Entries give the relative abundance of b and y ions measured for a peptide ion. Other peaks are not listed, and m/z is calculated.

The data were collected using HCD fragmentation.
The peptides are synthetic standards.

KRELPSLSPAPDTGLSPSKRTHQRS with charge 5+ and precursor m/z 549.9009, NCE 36
106.050 17 y1
262.151 3 y2
264.169 1 b4^2
285.203 1 b2
312.695 5 b5^2
356.211 10 b6^2
366.204 18 y9^3
395.215 14 y10^3
412.753 13 b7^2
414.246 3 b3
451.916 5 y12^3
456.269 34 b8^2
485.599 8 y13^3
500.276 14 y8^2
504.795 15 b9^2
527.330 21 b4
540.314 45 b10^2
548.802 100 y9^2
550.633 31 b16^3
556.292 63 y15^3
579.971 8 y16^3
592.318 81 y10^2
612.322 7 y17^3
628.316 8 y5
641.333 5 y18^3
646.354 10 b12^2
648.860 28 y11^2
677.371 59 y12^2
711.415 11 b6
725.388 11 b14^2
727.895 60 y13^2
781.930 3 b15^2
785.408 37 y14^2
824.499 9 b7
825.446 11 b16^2
833.935 50 y15^2
869.453 7 y16^2
911.531 12 b8
917.980 2 y17^2
1079.621 5 b10

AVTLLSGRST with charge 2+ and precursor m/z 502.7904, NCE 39
120.066 3 y1
171.113 100 b2
207.098 7 y2
272.160 69 b3
310.672 1 y6^2
363.199 3 y3
385.245 4 b4
420.220 29 y4
443.261 1 b9^2
498.329 1 b5
507.252 93 y5
620.336 96 y6
733.420 31 y7
798.483 1 b8
834.468 44 y8
933.536 1 y9

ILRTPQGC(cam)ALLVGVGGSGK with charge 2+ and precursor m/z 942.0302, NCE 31
147.113 13 y1
204.134 24 y2
227.175 4 b2
291.166 22 y3
348.188 23 y4
383.277 11 b3
405.209 81 y5
484.324 9 b4
499.266 16 b9^2
504.278 15 y6
555.808 22 b10^2
561.299 100 y7
612.350 7 b11^2
660.367 33 y8
690.395 6 b13^2
709.436 8 b6
750.896 14 y16^2
773.452 23 y9
828.946 6 y17^2
885.488 6 y18^2
886.536 4 y10
926.488 7 b8
997.525 16 b9
1110.609 31 b10
1174.625 8 y13
1223.693 36 b11
1322.761 53 b12
1379.783 15 b13
1399.736 10 y15
1478.851 25 b14
1500.784 10 y16
1535.873 10 b15
1592.894 6 b16
1679.926 5 b17

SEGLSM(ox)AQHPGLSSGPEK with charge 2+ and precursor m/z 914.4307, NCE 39
147.113 13 y1
217.082 28 b2
274.103 50 b3
276.155 4 y2
373.208 20 y3
387.187 5 b4
430.230 29 y4
436.230 2 y9^2
474.219 2 b5
504.759 2 y10^2
517.262 23 y5
604.294 23 y6
621.255 1 b6
692.292 1 b7
717.378 7 y7
774.399 23 y8
871.452 100 y9
957.409 1 b9
1008.511 12 y10
1136.569 1 y11
1207.607 4 y12